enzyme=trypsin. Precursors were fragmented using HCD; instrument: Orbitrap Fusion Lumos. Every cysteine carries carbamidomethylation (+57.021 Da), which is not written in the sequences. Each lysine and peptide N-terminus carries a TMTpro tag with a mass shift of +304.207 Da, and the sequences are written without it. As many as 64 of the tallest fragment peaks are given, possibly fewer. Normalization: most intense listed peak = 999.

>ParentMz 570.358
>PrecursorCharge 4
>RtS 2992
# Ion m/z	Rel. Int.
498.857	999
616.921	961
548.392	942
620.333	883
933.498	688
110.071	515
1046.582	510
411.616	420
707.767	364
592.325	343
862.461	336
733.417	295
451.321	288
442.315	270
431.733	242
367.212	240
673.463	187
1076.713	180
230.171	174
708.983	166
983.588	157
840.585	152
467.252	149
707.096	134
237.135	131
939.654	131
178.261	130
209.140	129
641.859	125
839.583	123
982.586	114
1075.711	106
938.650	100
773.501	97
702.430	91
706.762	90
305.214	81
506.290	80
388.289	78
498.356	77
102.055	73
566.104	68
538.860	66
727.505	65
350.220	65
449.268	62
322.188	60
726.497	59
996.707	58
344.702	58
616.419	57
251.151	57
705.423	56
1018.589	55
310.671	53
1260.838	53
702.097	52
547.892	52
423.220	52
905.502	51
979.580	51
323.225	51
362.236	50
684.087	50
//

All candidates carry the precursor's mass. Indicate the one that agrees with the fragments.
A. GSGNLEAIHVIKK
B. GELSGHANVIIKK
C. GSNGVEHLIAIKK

GSGNLEAIHVIKK (A).

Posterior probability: 99%
Fragment matches: y3++ = 498.857 | y5++ = 616.921 | y4++ = 548.392 | b4 = 620.333 | b7 = 933.498 | immonium H = 110.071 | b8 = 1046.582 | y5+++ = 411.616 | b9++ = 592.325 | b6 = 862.461 | b5 = 733.417 | y1 = 451.321 | y2++ = 442.315 | y6++ = 673.463 | y7++ = 708.983 | internal HV = 237.135 | internal HV-CO = 209.140 | b10++ = 641.859 | y8++ = 773.501 | tag ion = 305.214 | b3 = 506.290 | immonium E = 102.055 | prec-NH3++++ = 566.104 | internal IHV = 350.220 | b2 = 449.268 | internal AIH = 322.188 | y3 = 996.707 | internal IH = 251.151 | a5 = 705.423 | a8 = 1018.589 | a7 = 905.502 | b1 = 362.236